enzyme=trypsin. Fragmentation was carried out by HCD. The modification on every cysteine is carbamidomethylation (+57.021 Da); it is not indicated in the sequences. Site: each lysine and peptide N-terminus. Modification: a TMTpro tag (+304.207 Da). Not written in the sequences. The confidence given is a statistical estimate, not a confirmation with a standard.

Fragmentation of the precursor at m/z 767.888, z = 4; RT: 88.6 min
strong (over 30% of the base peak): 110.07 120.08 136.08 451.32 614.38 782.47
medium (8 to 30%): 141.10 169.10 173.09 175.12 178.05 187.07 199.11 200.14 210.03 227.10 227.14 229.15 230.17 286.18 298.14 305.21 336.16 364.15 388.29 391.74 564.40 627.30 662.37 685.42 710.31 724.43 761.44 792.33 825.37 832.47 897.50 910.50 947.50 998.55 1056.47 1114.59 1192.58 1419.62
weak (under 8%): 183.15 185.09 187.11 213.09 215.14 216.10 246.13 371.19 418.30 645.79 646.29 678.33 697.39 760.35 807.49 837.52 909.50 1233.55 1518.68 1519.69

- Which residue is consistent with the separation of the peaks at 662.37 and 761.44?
  A residue mass of 99.07, that of valine (V), matches the observed gap of 99.07.

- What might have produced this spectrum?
  LEDVADMNYFSVNNEGEICIK, very strong

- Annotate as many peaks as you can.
  y1+ = 451.32, imm F = 120.08, imm Y = 136.08, b6+ = 947.50, y3+ = 724.43, y2+ = 564.40, b3+ = 662.37, b4+ = 761.44, tag ion = 305.21, b8+ = 1192.58, b5+ = 832.47, y4+ = 837.52, b1+ = 418.30

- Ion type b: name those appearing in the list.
  b1, b3, b4, b5, b6 and b8.

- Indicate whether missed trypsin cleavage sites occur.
  No.

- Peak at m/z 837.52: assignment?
  The ion y4+ accounts for m/z 837.52: the last 4 residues (ICIK), charge 1+.

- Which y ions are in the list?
  y1, y2, y3 and y4.